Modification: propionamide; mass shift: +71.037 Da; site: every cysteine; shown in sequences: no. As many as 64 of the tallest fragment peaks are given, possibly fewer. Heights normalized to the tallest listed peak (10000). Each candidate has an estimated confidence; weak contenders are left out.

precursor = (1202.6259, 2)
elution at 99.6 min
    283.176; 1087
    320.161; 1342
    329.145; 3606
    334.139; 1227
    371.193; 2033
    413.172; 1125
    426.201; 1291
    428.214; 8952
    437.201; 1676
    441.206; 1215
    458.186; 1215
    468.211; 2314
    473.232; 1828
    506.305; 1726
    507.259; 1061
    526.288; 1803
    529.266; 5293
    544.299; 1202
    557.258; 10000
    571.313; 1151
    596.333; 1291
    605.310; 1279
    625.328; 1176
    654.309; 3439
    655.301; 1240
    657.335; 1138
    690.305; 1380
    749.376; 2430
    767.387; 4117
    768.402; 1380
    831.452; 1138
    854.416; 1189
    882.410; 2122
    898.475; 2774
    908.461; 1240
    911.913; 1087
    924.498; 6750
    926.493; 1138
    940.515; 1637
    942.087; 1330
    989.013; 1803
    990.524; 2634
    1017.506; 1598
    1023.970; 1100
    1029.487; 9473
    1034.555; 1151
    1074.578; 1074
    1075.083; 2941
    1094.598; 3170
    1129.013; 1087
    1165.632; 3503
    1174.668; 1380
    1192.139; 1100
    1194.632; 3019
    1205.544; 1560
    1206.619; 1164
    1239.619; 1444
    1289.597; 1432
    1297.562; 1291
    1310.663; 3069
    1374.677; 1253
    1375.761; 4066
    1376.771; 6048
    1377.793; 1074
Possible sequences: {"ADAAVEPIDFPIAPVYAASM[+15.9949]VLK": "99%"}
Calculated mass: 2403.2396 Da | Mass error: -1.0 ppm | Explained intensity: 54% | Backbone bonds with an ion: 11 of 22 | Taxon: Homo sapiens | Precursor neutral mass: 2403.237 Da | Termini: one end was not made by the enzyme
Explained peaks: [(329.145, "b4+"), (371.193, "int. AAVE"), (428.214, "b5+"), (506.305, "y4+"), (557.258, "b6+"), (654.309, "b7+"), (749.376, "b8-H2O+"), (767.387, "b8+"), (882.410, "b9+"), (898.475, "y8+"), (924.498, "y17++"), (989.013, "y18++"), (1029.487, "b10+"), (1094.598, "y10+"), (1165.632, "y11+"), (1239.619, "b12+"), (1310.663, "b13+"), (1375.761, "y13+"), (1376.771, "y13+ M+1")]

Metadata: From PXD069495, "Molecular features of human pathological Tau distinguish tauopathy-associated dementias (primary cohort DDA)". Species of origin: Homo sapiens. Pathological Tau was isolated from post-mortem brains of people with different tauopathies (Alzheimer disease, familial AD, chronic traumatic encephalopathy, corticobasal degeneration, Pick's disease, progressive supranuclear palsy, dementia with Lewy bodies) and healthy controls to map disease-specific post-translational modifications. This subset holds data-dependent acquisition runs of sarkosyl-insoluble Tau fractions from Alzheimer disease and chronic traumatic encephalopathy cases. Experimental condition: material: cerebral cortex; clinical group: chronic traumatic encephalopathy; extract: sarkosyl-insoluble fraction. Protease: trypsin. The data come from timsTOF Pro.